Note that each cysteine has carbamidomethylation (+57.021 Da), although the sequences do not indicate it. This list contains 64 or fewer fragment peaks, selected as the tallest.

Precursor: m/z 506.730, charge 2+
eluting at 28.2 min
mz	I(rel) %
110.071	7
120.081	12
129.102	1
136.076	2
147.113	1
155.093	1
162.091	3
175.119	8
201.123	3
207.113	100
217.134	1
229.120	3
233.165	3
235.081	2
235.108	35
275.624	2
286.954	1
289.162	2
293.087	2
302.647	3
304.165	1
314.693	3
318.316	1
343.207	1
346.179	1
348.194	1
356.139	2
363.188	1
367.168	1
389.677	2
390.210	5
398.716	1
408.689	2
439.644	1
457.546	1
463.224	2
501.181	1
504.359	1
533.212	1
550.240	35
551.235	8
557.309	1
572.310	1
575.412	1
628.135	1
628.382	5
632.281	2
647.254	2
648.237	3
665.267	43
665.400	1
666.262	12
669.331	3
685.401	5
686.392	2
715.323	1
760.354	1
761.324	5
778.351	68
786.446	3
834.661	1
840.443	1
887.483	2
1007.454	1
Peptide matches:
#1 SFLDCTNR - 0.99
Formula: C41H65N13O15S; Calculated monoisotopic mass: 1011.4444 Da; Bond coverage: 6 of 7; Order not fixed by the main ion series: S1-F2
What each peak is:
ion	m/z
y1	175.119
y2	289.162
y3	390.210
y4	550.240
y4²⁺	275.624
y5	665.267
y6	778.351
y6²⁺	389.677
b2	235.108
b3	348.194
b4	463.224
y4-NH3	533.212
y5-H2O	647.254
y5-NH3	648.237
y6-NH3	761.324
a2	207.113
LD-CO internal	201.123
LD internal	229.120
imm. F	120.081

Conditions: Sample conditions: run type: standard. Fragmentation by HCD. Origin: chemical peptide synthesis.